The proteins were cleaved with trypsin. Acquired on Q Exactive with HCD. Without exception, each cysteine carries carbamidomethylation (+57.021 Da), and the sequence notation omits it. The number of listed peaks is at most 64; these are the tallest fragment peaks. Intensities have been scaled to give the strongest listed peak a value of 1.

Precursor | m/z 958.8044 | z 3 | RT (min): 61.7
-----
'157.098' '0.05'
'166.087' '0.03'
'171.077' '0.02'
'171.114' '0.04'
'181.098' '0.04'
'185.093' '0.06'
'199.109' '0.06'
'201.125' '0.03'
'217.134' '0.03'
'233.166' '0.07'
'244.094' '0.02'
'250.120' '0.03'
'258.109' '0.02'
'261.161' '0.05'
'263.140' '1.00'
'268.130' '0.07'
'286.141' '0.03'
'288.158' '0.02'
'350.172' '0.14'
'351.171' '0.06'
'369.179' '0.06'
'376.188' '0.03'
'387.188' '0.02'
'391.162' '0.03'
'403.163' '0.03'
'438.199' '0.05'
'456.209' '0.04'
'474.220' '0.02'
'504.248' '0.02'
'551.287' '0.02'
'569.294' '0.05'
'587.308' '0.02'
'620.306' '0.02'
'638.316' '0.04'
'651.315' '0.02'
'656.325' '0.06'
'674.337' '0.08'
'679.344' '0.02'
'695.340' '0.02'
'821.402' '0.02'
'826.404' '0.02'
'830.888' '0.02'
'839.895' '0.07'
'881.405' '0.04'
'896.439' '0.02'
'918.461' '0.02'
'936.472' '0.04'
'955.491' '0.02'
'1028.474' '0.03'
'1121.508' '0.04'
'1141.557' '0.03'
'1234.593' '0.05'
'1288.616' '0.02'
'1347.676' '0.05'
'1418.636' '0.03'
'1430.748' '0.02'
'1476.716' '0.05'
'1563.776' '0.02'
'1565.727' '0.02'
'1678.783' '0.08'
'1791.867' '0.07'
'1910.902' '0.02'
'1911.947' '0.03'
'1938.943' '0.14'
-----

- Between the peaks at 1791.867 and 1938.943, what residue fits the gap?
  Observed difference: 147.076. Matching residue: phenylalanine (F). Residue mass: 147.068.

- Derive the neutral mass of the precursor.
  First m/z − 1.00728, then × 3: 2873.391 Da.

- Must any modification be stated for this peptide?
  Modifications to report: none.

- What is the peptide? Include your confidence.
  LFDQFFGEHLLESDLFPTSTSLSPF - very strong

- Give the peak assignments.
  157.098 (internal SP-CO); 166.087 (y1); 171.114 (internal PT-CO); 181.098 (internal PT-H2O); 185.093 (internal SP); 199.109 (internal PT); 201.125 (internal SL); 233.166 (a2); 244.094 (internal DQ); 261.161 (b2); 263.140 (y2); 268.130 (internal PTS-H2O); 286.141 (internal PTS); 288.158 (internal SLS); 350.172 (y3); 376.188 (b3); 387.188 (internal PTST); 391.162 (internal FDQ); 474.220 (internal PTSTS); 504.248 (b4); 587.308 (internal PTSTSL); 651.315 (b5); 674.337 (b11++); 821.402 (y8-H2O); 830.888 (b14-H2O++); 839.895 (b14++); 896.439 (b15++); 918.461 (y9-H2O); 936.472 (y9); 1121.508 (b9); 1234.593 (b10); 1347.676 (b11); 1476.716 (b12); 1678.783 (b14); 1791.867 (b15); 1938.943 (b16)

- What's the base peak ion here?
  The peak at m/z 263.140 belongs to y2, i.e. the last 2 residues (PF), charge 1+.